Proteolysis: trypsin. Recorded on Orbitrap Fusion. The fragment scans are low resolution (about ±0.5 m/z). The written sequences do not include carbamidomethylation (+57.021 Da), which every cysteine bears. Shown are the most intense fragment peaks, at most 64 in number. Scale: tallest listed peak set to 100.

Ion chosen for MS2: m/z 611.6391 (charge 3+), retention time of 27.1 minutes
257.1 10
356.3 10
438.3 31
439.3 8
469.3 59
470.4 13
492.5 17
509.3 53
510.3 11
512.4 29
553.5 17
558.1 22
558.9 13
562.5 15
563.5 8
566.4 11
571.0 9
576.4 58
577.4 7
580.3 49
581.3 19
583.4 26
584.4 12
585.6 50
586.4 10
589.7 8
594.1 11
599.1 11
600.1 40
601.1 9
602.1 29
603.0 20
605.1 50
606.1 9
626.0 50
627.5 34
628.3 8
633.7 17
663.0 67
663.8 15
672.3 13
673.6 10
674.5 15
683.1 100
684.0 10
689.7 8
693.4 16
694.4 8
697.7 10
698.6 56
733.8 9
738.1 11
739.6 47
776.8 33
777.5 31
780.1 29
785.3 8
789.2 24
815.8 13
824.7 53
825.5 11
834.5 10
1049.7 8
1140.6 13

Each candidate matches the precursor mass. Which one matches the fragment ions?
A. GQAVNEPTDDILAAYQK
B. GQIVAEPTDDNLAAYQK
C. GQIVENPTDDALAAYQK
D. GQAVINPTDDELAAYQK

The answer is D. Matched fragment ions of the b and y series: 12 for A, 8 for B, 7 for C and 15 for D.

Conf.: 99%
Explained peaks: b3 (257.1) | b4 (356.3) | y3 (438.3) | y3 isotope (439.3) | b5 or y8++ (469.3) | y4 (509.3) | y4 isotope (510.3) | b6-NH3 (566.4) | b11++ (571.0) | y5 (580.3) | y5 isotope (581.3) | b6 (583.4) | b6 isotope (584.4) | y11++ (626.0) | b12++ (627.5) | b13++ (663.0) | y12++ (683.1) | y6 (693.4) | y6 isotope (694.4) | b14++ (698.6) | y13++ (739.6) | b15++ or y14-H2O++ (780.1) | y14++ (789.2) | y15++ (824.7) | b11 (1140.6)